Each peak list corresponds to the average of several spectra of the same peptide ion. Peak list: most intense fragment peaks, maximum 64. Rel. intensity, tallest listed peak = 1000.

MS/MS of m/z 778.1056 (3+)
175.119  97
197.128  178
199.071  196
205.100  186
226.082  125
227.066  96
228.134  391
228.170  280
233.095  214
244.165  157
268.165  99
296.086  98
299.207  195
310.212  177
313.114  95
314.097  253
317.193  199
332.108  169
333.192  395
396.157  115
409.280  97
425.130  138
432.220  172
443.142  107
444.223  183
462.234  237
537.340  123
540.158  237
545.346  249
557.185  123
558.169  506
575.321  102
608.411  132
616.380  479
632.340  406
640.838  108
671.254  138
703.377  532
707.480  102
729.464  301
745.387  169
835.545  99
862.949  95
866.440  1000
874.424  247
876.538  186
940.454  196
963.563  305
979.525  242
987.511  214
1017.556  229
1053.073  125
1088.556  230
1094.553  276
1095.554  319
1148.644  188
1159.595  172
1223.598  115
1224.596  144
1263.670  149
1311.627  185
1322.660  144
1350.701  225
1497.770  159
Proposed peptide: VKAPVIVQFSNGGASFIAGKGVK[Carboxymethyl], probability 0.90
Mods: carboxymethylation on K23
Elemental formula: C107H174N28O30
Bond coverage: 8 of 22
From protein: Fructose-bisphosphate aldolase class 2 (fbaA, P0AB71)
Location: 53-75
Species: Escherichia coli
Order not fixed by the main ion series: V1-K2, P4-I6, G12-K23
Assignments: 575.321: y_12 2+ | 1263.670: y_13 | 632.340: y_13 2+ | 1350.701: y_14 | 1497.770: y_15 | 862.949: y_17 2+ | 1017.556: y_20 2+ | 1053.073: y_21 2+ | 228.170: b_2 | 299.207: b_3 | 608.411: b_6 | 707.480: b_7 | 835.545: b_8

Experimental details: The sample analysed here came from Escherichia coli. Peptide fragmentation: HCD.